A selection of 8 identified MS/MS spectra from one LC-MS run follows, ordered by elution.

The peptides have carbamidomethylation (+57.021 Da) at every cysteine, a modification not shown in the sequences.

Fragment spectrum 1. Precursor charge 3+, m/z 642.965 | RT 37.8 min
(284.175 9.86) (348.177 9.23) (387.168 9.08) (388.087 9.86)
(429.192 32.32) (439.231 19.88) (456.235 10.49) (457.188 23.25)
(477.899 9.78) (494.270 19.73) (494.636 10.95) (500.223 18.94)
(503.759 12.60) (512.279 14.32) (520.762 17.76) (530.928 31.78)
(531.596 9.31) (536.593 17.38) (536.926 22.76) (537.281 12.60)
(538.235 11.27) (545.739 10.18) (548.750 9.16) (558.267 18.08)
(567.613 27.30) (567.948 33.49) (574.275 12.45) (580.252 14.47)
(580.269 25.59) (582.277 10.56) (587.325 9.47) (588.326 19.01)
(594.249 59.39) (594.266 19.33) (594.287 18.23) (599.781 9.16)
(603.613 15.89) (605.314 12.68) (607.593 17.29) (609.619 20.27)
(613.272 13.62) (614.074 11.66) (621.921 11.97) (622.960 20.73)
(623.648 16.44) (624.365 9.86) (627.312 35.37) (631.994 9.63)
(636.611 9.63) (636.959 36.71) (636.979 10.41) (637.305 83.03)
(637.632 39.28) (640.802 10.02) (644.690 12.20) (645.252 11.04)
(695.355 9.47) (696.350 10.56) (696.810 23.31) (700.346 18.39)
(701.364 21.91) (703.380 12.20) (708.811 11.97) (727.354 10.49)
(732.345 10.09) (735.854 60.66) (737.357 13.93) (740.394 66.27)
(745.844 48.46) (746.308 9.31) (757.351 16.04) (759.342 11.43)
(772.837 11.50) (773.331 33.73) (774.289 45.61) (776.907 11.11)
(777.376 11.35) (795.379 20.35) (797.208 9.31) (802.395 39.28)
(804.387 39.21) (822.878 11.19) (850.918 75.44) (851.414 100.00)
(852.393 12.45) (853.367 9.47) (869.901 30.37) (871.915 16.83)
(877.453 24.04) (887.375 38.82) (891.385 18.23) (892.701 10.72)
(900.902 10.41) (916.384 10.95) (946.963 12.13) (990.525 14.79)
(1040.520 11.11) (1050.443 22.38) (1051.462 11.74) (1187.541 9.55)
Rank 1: TSMHADMIYHIDEVHK
Certainty: 99%
Formula: C83H127N23O26S2
Fragment ions: y6 (740.394) | y12^2+ (735.854) | b10^2+ (594.249) | b7 (774.289) | y13^2+ (804.387) | b8 (887.375) | precursor-H2O^3+ (636.959) | y5 (627.312) | a4 (429.192) | y14^2+ (869.901) | y7 (877.453) | b4 (457.188) | y13^3+ iso1 (536.926) | b9 (1050.443) | y13-H2O^2+ (795.379) | y7^2+ (439.231) | y4-H2O (494.270) | y11^2+ (700.346) | y8^2+ (520.762) | y13^3+ (536.593) | y4 (512.279) | b13^2+ (772.837) | y8 (1040.520) | y12-NH3^2+ (727.354) | y2 (284.175)

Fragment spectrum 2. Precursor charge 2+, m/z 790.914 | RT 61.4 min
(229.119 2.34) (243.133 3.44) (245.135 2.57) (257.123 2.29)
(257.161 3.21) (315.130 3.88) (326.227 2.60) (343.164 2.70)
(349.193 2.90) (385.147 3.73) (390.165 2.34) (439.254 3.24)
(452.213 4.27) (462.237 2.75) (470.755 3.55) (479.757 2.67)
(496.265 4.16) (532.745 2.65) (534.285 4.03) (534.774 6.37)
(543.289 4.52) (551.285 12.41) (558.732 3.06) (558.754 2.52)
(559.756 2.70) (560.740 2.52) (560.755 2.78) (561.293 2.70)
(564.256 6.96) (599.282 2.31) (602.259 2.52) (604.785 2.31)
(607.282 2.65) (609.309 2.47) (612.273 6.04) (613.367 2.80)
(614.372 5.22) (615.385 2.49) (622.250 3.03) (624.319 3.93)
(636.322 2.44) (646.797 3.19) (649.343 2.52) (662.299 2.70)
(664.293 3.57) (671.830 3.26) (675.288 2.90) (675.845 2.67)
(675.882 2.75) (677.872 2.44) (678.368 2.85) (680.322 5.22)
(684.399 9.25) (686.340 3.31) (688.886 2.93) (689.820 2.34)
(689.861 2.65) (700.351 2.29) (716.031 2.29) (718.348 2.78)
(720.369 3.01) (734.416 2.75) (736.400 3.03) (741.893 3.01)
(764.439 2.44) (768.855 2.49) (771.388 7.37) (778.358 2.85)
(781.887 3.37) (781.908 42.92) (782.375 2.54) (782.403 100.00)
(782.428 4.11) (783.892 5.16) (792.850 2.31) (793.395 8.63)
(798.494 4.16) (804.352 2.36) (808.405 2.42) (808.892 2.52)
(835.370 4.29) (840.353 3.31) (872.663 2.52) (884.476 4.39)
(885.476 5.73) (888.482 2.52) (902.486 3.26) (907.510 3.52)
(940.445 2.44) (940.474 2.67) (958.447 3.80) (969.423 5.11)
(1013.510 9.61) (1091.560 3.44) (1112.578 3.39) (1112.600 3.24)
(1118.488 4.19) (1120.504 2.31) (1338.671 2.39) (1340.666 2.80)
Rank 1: QPDKVELFQFMAK
Certainty: 99%
Formula: C73H113N17O20S
Fragment ions: precursor-NH3^2+ (782.403) | precursor-H2O^2+ (781.908) | b5-NH3 (551.285) | y8 (1013.510) | b7-NH3 (793.395) | y6 (771.388) | b9-NH3^2+ (534.774) | b6-NH3 (680.322) | b9^2+ (543.289) | y7 (884.476) | b4-NH3 (452.213) | y4 (496.265) | b9-H2O^2+ (534.285) | y5 (624.319) | b8-NH3^2+ (470.755) | y9 (1112.578) | y3 (349.193) | y11^2+ (678.368) | b8-NH3 (940.474) | y5-NH3 (607.282) | y11-NH3 (1338.671) | internal-VE (229.119)

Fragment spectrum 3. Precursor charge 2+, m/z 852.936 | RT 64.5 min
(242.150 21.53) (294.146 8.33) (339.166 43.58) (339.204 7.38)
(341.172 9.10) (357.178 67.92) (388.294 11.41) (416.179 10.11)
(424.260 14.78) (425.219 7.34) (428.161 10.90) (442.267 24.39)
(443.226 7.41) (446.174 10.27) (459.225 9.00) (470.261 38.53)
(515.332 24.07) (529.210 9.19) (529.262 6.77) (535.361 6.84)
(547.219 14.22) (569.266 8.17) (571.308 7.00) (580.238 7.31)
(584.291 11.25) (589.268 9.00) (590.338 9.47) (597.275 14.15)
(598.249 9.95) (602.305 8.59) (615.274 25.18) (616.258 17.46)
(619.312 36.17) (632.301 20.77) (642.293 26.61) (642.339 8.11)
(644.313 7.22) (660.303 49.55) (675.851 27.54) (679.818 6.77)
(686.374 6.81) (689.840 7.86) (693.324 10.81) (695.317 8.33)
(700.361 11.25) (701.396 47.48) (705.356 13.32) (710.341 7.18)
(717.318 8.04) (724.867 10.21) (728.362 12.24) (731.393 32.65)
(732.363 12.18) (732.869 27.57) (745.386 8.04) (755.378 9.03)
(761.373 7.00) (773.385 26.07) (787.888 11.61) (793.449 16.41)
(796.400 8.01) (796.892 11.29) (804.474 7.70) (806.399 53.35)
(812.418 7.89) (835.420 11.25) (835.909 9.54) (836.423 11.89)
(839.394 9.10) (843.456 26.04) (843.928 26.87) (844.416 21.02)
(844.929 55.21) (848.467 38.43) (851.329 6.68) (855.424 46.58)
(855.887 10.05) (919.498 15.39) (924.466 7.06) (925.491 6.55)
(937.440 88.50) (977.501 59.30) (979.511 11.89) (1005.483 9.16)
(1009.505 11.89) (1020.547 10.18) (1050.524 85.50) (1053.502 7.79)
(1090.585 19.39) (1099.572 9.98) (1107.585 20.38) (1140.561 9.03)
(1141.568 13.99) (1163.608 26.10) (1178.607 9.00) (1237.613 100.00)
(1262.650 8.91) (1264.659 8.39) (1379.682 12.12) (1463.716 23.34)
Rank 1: LQSNGDIEFGELNIR
Certainty: 99%
Formula: C73H117N21O26
Fragment ions: internal-ELN (357.178) | y8 (977.501) | y6 (701.396) | internal-ELN-H2O (339.166) | internal-ELNI (470.261) | y7 (848.467) | precursor-H2O^2+ (843.928) | b6 (615.274) | y4 (515.332) | y13 (1463.716) | b2 (242.150) | precursor-NH3^2+ (844.416) | y9 (1090.585) | b7 (728.362) | y13^2+ (732.363) | y14-NH3^2+ (787.888) | a7 (700.361) | b6-NH3 (598.249) | b8-H2O (839.394) | y11 (1262.650) | y14^2+ (796.400) | b4 (443.226) | b4-H2O (425.219) | b7-H2O (710.341)

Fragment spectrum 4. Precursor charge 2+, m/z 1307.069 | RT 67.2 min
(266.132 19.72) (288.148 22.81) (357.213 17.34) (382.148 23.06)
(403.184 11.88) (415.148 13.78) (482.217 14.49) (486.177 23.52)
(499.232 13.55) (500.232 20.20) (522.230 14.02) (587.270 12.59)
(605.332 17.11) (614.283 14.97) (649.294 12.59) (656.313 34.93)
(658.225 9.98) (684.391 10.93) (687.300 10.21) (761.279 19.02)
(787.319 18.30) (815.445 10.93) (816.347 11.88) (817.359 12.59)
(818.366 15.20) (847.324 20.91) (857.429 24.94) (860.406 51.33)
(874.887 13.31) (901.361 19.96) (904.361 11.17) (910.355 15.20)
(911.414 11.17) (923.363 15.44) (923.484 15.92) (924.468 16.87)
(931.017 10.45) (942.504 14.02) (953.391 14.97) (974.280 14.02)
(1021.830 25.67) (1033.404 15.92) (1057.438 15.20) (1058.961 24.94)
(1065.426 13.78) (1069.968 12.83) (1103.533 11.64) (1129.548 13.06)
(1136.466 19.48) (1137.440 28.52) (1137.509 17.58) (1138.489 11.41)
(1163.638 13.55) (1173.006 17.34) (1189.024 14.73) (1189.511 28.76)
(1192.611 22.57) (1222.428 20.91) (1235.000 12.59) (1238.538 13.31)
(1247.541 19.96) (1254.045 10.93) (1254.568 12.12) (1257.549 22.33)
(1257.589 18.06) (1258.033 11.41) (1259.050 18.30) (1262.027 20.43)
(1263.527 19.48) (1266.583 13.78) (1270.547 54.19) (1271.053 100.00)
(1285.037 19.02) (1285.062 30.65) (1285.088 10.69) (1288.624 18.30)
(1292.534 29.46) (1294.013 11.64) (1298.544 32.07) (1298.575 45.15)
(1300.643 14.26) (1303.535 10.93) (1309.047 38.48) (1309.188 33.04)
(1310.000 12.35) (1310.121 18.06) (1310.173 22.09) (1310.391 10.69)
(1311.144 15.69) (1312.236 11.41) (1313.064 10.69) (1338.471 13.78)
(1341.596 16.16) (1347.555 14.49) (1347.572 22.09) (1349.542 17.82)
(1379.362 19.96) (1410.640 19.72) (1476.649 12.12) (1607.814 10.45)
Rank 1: VHFDSTEEWTDKYDGFGYNFR
Certainty: 90%
Formula: C120H157N29O38
Fragment ions: y7 (860.406) | y5 (656.313) | precursor-NH3^2+ (1298.544) | y20^2+ (1257.549) | y19^2+ (1189.024) | b11 (1347.555) | y10 (1266.583) | b4 (499.232) | b7 (816.347) | y9 (1138.489) | b6 (687.300)

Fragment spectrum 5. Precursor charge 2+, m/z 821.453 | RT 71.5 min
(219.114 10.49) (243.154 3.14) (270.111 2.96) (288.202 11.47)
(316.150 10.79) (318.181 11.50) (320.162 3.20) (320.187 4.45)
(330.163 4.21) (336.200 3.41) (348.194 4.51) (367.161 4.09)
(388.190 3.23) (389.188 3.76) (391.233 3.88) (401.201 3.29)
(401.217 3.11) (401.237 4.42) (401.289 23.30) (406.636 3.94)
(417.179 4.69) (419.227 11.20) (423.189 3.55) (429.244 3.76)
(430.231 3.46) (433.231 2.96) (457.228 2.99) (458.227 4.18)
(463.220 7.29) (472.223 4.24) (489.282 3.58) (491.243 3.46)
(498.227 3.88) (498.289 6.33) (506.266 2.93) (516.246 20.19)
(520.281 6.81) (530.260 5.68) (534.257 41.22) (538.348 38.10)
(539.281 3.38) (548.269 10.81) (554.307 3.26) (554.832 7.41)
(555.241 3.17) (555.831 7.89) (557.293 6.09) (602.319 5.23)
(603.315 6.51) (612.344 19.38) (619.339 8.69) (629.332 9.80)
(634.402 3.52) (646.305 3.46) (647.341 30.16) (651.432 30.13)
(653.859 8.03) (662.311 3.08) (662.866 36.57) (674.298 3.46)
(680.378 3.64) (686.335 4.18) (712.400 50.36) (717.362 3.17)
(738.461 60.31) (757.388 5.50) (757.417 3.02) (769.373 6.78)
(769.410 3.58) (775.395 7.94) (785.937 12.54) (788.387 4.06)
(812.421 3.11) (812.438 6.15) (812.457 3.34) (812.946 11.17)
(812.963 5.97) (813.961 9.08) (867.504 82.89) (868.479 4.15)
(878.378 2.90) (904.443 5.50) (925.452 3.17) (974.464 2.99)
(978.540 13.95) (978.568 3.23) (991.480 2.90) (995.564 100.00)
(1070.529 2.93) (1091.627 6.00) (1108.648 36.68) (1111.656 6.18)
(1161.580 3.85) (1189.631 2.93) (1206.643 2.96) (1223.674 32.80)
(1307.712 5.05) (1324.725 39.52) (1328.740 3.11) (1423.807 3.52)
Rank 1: AFVTDIQESIHILR
Certainty: 99%
Formula: C74H120N20O22
Fragment ions: y8 (995.564) | y7 (867.504) | y6 (738.461) | y12^2+ (712.400) | b5 (534.257) | y11 (1324.725) | y4 (538.348) | y9 (1108.648) | y11^2+ (662.866) | y10 (1223.674) | b6 (647.341) | y5 (651.432) | y3 (401.289) | b5-H2O (516.246) | y10^2+ (612.344) | y8-NH3 (978.540) | y13^2+ (785.937) | b3 (318.181) | y2 (288.202) | b4 (419.227) | precursor-NH3^2+ (812.946) | internal-VTD (316.150) | b2 (219.114) | b6-H2O (629.332) | y11-H2O^2+ (653.859) | b7 (775.395) | y9^2+ (554.832) | internal-FVTD (463.220) | y8^2+ (498.289) | precursor-H2O^2+ (812.438) | y9-NH3 (1091.627) | b7-H2O (757.388) | b8 (904.443) | y11-NH3 (1307.712) | internal-FVT (348.194) | internal-TDIQ (458.227) | a4 (391.233) | y8-H2O^2+ (489.282) | y5-NH3 (634.402) | y12 (1423.807) | b4-H2O (401.217) | y10-NH3 (1206.643) | b9 (991.480)

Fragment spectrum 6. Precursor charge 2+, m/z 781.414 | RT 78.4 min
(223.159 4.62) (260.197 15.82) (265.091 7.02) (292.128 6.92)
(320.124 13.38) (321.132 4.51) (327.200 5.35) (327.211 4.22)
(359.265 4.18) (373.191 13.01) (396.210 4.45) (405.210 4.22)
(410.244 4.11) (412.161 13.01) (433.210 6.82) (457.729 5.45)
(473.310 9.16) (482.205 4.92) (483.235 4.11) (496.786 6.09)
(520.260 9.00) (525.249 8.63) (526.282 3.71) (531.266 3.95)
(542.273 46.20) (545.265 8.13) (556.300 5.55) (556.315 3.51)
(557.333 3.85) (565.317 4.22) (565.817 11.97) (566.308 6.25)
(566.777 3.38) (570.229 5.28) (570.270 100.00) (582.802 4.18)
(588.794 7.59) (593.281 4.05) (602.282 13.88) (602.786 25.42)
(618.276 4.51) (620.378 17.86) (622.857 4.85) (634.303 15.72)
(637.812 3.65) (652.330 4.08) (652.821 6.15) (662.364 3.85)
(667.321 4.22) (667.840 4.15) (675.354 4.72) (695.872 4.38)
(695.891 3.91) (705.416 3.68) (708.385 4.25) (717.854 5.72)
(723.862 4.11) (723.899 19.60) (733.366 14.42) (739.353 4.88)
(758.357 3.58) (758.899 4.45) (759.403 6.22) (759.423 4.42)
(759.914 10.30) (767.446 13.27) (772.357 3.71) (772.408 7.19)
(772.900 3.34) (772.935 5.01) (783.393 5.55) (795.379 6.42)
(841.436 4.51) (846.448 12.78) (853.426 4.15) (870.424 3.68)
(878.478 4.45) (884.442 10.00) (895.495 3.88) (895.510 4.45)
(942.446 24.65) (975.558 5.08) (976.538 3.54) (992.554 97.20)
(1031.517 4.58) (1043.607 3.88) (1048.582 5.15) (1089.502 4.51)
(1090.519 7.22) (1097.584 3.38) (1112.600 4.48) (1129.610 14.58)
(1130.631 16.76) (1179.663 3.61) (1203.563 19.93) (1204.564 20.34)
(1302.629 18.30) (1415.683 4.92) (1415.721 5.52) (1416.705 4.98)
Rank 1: DGFLHPQFFNVLK
Certainty: 99%
Formula: C76H108N18O18
Fragment ions: b5 (570.270) | y8 (992.554) | a5 (542.273) | b8 (942.446) | b10 iso1 (1204.564) | b10 (1203.563) | y12^2+ (723.899) | b11 (1302.629) | y5 (620.378) | y2 (260.197) | internal-PQFFN (634.303) | y9 (1129.610) | internal-PQFFNV (733.366) | b10^2+ (602.282) | b3 (320.124) | y6 (767.446) | internal-PQF (373.191) | y4 (473.310) | b9^2+ (545.265) | precursor-H2O^2+ (772.408) | a3 (292.128) | b4 (433.210) | b7 (795.379) | y8^2+ (496.786) | b12 (1415.721) | b9 (1089.502) | y9-NH3 (1112.600) | y7-NH3 (878.478) | y7 (895.510) | y9^2+ (565.317) | b6 (667.321) | y3 (359.265) | b10-H2O^2+ (593.281) | precursor-NH3^2+ (772.900)

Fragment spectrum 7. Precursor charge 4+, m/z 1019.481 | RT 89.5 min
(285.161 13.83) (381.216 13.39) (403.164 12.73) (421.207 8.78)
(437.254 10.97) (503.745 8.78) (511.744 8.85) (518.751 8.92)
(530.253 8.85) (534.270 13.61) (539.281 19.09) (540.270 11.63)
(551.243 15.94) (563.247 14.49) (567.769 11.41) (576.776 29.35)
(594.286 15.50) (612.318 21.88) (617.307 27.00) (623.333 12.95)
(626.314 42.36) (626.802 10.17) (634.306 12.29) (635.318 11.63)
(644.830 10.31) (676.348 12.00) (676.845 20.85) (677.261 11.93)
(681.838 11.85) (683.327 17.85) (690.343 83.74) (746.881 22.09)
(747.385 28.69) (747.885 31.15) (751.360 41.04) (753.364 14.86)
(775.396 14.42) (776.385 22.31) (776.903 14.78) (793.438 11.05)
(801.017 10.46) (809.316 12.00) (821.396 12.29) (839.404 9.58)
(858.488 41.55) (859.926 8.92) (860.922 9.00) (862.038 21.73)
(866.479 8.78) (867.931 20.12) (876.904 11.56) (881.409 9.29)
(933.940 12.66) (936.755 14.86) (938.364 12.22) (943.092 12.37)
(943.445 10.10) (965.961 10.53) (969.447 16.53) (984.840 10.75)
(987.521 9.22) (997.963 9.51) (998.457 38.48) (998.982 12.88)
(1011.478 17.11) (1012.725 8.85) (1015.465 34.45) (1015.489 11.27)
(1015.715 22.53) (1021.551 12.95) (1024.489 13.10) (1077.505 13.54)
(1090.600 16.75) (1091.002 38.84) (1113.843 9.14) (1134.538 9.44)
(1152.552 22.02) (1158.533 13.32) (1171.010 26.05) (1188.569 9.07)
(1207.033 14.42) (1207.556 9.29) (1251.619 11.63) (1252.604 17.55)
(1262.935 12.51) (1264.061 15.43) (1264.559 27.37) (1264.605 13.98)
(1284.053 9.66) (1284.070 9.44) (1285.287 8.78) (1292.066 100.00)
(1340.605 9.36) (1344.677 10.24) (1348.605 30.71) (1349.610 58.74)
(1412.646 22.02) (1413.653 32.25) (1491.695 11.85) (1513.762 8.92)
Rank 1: ECISIHVGQAGVQIGNACWELYCLEHGIEPDGTFSK
Certainty: 90%
Formula: C177H268N48O57S3
Fragment ions: y22^2+ (1292.066) | b13^2+ (690.343) | b12^2+ (626.314) | y7 (751.360) | y18^2+ (1091.002) | b14^2+ iso2 (747.885) | y23^2+ (1348.605) | b11^2+ (576.776) | b14^2+ iso1 (747.385) | b12-H2O^2+ (617.307) | y19^2+ (1171.010) | b14^2+ (746.881) | b11 (1152.552) | y24^2+ (1412.646) | b17^2+ (867.931) | y5 (539.281) | y11^2+ (594.286) | b15^2+ (775.396) | b10-H2O (1077.505) | y3 (381.216) | b9 (1024.489) | b3 (403.164) | b7-H2O (821.396) | b13-NH3^2+ (681.838) | b12 (1251.619) | y15^2+ (876.904) | b11-H2O^2+ (567.769) | internal-SIHV (437.254) | b7 (839.404) | y17^2+ (997.963) | b11-H2O (1134.538) | b9-H2O^2+ (503.745)

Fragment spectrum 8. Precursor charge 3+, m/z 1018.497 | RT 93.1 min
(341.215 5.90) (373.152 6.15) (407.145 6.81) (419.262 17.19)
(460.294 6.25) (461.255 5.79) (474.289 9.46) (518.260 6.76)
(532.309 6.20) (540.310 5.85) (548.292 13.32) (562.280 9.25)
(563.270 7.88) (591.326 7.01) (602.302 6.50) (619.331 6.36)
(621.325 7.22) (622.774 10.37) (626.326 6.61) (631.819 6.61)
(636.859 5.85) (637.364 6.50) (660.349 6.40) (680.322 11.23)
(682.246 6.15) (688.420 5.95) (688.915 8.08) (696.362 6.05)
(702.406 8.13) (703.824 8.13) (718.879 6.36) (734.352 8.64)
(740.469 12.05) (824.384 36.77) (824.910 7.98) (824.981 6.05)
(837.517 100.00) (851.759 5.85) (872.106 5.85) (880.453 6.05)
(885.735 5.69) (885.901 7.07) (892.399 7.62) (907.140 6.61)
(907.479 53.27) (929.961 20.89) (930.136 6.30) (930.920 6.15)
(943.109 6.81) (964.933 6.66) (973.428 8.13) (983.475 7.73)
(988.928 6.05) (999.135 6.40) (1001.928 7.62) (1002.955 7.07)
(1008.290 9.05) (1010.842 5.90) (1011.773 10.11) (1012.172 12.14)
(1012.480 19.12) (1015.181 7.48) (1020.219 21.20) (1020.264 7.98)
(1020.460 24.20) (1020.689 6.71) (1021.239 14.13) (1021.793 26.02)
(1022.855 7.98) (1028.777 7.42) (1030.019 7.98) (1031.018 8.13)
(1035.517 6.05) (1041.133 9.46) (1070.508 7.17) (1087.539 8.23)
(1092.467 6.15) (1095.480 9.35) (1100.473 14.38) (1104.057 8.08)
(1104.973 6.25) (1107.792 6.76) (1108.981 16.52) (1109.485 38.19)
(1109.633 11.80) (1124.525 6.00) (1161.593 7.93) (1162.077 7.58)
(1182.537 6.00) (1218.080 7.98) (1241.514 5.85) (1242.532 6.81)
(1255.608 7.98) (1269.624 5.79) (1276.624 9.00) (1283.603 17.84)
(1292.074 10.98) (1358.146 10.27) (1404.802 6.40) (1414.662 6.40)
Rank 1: LLNFMDDFNMPAKDEYGSQPPLELLR
Certainty: 90%
Formula: C137H209N33O42S2
Fragment ions: y7 (837.517) | b19^2+ iso1 (1109.485) | precursor-H2O^3+ (1012.480) | y22^2+ (1283.603) | y7^2+ (419.262) | b19^2+ (1108.981) | b19-NH3^2+ (1100.473) | y6 (740.469) | y10 (1109.633) | y8-H2O^2+ (474.289) | b6 (734.352) | y21^2+ (1218.080) | y24^3+ (943.109) | b5-NH3 (602.302) | y11^2+ iso1 (637.364) | b5 (619.331) | b9-H2O (1092.467) | b3 (341.215) | y11^2+ (636.859) | b10 (1241.514)

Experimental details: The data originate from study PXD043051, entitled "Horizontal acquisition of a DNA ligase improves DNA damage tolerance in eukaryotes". The biological source of the sample is Adineta vaga. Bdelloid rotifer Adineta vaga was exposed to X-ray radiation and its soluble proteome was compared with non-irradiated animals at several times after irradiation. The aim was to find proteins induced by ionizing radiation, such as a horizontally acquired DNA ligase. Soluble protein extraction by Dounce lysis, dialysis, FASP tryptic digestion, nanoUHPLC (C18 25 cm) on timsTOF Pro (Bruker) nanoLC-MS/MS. Sample details: material: whole animal soluble protein extract. enzyme=trypsin. For these measurements the instrument was timsTOF Pro.